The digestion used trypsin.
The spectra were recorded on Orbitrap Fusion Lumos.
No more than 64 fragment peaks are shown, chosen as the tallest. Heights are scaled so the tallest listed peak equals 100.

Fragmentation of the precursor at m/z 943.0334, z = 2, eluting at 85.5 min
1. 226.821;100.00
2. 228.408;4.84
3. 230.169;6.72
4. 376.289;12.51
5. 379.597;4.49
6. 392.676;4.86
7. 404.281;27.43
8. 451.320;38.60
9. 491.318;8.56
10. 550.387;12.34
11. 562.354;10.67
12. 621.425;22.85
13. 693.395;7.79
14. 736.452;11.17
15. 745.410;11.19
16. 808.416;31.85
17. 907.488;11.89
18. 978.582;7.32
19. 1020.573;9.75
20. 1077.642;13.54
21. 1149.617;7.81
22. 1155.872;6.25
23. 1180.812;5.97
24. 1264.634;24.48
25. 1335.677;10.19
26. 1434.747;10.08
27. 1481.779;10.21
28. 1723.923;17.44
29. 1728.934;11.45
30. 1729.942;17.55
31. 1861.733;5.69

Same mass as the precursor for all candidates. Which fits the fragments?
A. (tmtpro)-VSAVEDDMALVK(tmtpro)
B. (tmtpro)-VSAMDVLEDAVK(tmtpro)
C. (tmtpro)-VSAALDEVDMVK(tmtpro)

(tmtpro)-VSAMDVLEDAVK(tmtpro) (B). Count of matched b and y ions: 8 for A, 18 for B and 8 for C.

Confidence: 99%
Fragment annotation: y1 = 451.320; b5 = 808.416; b1 = 404.281; b9 = 1264.634; y3 = 621.425; y7 = 1077.642; a1 = 376.289; y2 = 550.387; b6 = 907.488; y4 = 736.452; b3 = 562.354; y11 = 1481.779; b10 = 1335.677; b11 = 1434.747; b7 = 1020.573; b2 = 491.318; b8 = 1149.617; b4 = 693.395; y6 = 978.582